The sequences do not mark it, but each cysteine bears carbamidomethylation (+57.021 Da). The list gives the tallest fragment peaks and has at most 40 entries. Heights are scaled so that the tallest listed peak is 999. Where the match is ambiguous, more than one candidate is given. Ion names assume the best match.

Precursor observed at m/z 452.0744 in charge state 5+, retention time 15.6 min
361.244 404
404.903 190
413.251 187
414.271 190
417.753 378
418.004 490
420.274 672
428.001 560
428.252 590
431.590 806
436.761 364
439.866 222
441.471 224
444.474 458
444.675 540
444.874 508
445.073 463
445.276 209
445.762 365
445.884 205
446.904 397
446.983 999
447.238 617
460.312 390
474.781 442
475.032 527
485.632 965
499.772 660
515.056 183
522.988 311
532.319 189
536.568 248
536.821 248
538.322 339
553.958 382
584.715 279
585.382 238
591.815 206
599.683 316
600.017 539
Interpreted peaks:
y3 +TKL 361.244
y4 +V 460.312
y11+++ 420.274
b9++ 499.772
b14+++ 522.988
b16+++ +TE 599.683
b16+++ isotope 600.017
Call: AKNKERAAEKKKAITEVTKL (tentative)
Neutral mass: 2255.336 Da

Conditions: The sample was obtained from Chlamydomonas reinhardtii. Recorded for this sample: run type: fraction series; strain: UTEX 90; material: whole-cell native extract; treatment: DSSO crosslinking (0.5 mM, 1 hour); extract: size exclusion chromatography fraction of native extract; fraction: SEC fraction 15. Cleavage enzyme: chymotrypsin. Note that the data were acquired on Orbitrap Fusion Lumos with CID fragmentation.